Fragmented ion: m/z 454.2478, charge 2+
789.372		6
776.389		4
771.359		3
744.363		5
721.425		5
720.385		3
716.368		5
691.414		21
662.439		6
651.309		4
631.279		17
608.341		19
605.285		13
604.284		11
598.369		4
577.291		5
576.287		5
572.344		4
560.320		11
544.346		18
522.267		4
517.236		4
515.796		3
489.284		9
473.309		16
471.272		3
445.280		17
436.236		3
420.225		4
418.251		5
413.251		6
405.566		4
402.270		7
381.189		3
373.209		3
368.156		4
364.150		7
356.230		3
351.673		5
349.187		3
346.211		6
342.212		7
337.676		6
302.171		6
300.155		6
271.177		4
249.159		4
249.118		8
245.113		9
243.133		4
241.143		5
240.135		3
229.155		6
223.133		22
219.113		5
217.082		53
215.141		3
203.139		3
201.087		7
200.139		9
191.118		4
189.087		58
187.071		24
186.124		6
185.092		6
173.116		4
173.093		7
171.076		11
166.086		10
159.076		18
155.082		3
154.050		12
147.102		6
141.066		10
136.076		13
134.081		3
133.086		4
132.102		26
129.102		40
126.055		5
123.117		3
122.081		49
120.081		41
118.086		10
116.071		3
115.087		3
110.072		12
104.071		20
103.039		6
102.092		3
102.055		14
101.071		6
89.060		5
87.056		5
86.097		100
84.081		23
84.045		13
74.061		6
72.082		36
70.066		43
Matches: {"SEFAAKAAL": "confident"}
PTMs: none
Backbone bonds with an ion: 6 of 8
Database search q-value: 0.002
Protein: 3-ketoacyl-CoA thiolase, mitochondrial (ACAA2, P42765)
Protein positions: 33-41
Peak identities: 86.10: Imm-L/I, 189.09: a2, 217.08: b2, 120.08: Imm-F, 132.10: y1, 84.08: Imm-K-NH3, 691.41: y7, 544.35: y6, 473.31: y5, 102.06: Imm-E, 84.05: Imm-E-H2O, 342.21: int AAKA, 364.15: b3, 402.27: y4, 346.21: y7^2, 271.18: int AAK, 776.39: b8, 203.14: y2

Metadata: The analysed material came from Homo sapiens. Sample conditions: strain: HMy2.C1R transfected with HLA-B*40:02; material: B lymphoblastoid cells; extract: HLA class I-bound peptides (W6/32 immunoaffinity, acid elution). Protease: none. Setup: Q Exactive, HCD.